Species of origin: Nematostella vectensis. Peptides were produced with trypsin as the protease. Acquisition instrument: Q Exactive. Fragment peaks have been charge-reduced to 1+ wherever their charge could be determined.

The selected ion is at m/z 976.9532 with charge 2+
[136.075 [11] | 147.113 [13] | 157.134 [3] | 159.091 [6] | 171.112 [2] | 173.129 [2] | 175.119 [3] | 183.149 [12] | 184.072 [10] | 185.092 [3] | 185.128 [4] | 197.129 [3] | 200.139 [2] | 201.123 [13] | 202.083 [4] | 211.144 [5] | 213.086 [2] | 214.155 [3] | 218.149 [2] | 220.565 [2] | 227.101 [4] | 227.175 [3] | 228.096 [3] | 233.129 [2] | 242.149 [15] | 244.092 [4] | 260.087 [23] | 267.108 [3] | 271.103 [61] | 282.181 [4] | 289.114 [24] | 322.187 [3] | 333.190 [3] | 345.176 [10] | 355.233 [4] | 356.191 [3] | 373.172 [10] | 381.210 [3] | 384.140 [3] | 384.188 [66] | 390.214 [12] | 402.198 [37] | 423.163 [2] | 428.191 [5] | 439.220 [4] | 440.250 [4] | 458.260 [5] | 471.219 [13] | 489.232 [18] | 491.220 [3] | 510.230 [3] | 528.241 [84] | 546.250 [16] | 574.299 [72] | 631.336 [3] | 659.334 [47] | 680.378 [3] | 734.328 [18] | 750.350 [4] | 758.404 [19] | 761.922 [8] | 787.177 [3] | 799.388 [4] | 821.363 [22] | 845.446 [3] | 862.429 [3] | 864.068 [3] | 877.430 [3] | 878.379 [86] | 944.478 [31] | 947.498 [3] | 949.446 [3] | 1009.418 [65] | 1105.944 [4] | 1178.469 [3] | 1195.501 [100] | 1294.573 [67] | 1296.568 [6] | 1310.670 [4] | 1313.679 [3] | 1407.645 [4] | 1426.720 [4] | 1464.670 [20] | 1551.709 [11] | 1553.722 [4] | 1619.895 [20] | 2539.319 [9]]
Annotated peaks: [(1195.501, "y10"), (878.379, "y8"), (528.241, "b6-H2O"), (574.299, "y5"), (1294.573, "y11"), (384.188, "b4-H2O"), (1009.418, "y9"), (271.103, "b3-H2O"), (659.334, "b7"), (402.198, "b4"), (944.478, "b9"), (289.114, "b3"), (821.363, "y7"), (1464.670, "y13"), (758.404, "b8"), (489.232, "b5"), (734.328, "y6"), (546.250, "b6"), (201.123, "internal-SL"), (147.113, "y1"), (471.219, "b5-H2O"), (390.214, "y3"), (1551.709, "y14"), (345.176, "internal-SLSG"), (184.072, "b2-H2O"), (159.091, "Imm-W"), (428.191, "internal-PSGW"), (202.083, "b2"), (1407.645, "y12"), (1178.469, "y10-NH3"), (185.092, "internal-PS"), (631.336, "a7"), (333.190, "y2"), (171.112, "internal-GI"), (173.129, "internal-SL-CO")]
Potential peptides:
  (carb)-SASLSGIVWMGSC(cam)PSGWK	probable
Mods: carbamylation on the N-terminus and carbamidomethylation on C13 | Molecular formula: C85H129N23O26S2 | Monoisotopic mass: 1951.8921 Da | Error: -0.1 ppm | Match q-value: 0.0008 | Observed mass: 1951.892 Da | Order taken from the database: S1-A2, P14-S15